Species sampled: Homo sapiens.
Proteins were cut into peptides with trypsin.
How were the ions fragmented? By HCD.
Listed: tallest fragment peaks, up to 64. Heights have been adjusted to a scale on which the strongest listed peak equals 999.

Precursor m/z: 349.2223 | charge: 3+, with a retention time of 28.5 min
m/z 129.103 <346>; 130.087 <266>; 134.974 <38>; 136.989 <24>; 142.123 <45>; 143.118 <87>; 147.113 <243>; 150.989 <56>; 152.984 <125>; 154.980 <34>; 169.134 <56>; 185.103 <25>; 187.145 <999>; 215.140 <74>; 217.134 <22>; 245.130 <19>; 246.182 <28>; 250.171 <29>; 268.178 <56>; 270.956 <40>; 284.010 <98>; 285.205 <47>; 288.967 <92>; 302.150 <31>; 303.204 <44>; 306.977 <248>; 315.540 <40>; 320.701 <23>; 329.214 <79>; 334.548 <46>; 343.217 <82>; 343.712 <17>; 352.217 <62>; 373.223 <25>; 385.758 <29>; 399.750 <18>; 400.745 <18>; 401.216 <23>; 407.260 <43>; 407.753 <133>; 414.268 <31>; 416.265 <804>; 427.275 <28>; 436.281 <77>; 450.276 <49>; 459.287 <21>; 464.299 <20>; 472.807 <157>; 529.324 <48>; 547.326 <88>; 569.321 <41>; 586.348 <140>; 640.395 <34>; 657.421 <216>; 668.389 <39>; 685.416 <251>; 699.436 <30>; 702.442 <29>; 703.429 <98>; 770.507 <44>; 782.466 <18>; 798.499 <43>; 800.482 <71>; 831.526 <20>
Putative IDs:
1. TIKRPFGVK [almost certain]
Calculated mass: 1044.6444 Da
Precursor error: +0.6 ppm
Bond coverage: 8 of 8
Explained peaks: 147.113 y_1, 246.182 y_2, 303.204 y_3, 450.276 y_4, 547.326 y_5, 703.429 y_6, 352.217 y_6^2, 831.526 y_7, 416.265 y_7^2, 472.807 y_8^2, 315.540 y_8^3, 215.140 b_2, 250.171 b_4^2, 800.482 b_7, 400.745 b_7^2, 129.103 y_1-H2O, 130.087 y_1-NH3, 407.753 y_7-NH3^2, 464.299 y_8-NH3^2, 782.466 b_7-H2O, 187.145 a_2, 343.217 parent-H2O^3, 217.134 internal PF-CO, 245.130 internal PF, 285.205 internal KR, 302.150 internal PFG, 529.324 internal KRPF